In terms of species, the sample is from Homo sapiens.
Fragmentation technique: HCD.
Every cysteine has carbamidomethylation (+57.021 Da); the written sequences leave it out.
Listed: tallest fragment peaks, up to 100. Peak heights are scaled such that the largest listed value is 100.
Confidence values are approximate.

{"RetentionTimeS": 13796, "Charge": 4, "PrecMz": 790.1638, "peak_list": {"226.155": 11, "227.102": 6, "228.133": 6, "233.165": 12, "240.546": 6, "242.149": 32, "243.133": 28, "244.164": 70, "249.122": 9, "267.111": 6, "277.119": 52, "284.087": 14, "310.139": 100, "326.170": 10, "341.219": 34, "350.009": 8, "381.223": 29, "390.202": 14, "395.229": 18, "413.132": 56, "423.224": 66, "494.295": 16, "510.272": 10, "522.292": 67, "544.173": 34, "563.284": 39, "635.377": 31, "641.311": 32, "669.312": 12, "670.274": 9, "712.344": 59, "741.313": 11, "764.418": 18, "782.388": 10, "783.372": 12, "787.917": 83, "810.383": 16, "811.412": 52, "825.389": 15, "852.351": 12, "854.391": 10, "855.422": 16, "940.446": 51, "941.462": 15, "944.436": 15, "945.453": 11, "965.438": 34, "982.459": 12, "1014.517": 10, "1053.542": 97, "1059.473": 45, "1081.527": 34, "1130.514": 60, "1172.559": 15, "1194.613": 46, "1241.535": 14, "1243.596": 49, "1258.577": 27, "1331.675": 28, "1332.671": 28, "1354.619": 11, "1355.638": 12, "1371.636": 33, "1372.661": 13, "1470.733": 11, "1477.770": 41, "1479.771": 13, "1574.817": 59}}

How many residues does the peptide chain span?
28 residues long.

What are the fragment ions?
ion	m/z
y2 +PK	244.16
y3 +H	381.22
y4 +E	510.27
y5 +M	641.31
y6 +A	712.34
y7 +V	811.41
y8 +E	940.45
y9 +L	1053.54
y13	1477.77
y14 +P	1574.82
y14^2	787.92
b3 +VLQ	341.22
b8	855.42
b10 +PE	1081.53
b11 +L	1194.61
b13 +FE	1470.73
y2-H2O	226.16
b4-NH3	395.23
int PPD	310.14
int PDL	326.17
int ELF	390.20
int IPPD	423.22
int PPDLV	522.29
int PPDLVL	635.38

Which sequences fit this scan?
1. VLQAN[+0.9840]GRDPELFEIPPDLVLEVAMEHPK [0.98]

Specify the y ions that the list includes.
y2, y3, y4, y5, y6, y7, y8, y9, y13 and y14.

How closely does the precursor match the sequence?
Calculated m/z 790.1614 implies an error of +3.0 ppm.

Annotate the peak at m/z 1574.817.
m/z 1574.817 corresponds to y14, i.e. the last 14 residues (PPDLVLEVAMEHPK), charge 1+.

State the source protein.
Nitric oxide synthase, inducible (NOS2, P35228), residues 308 to 335.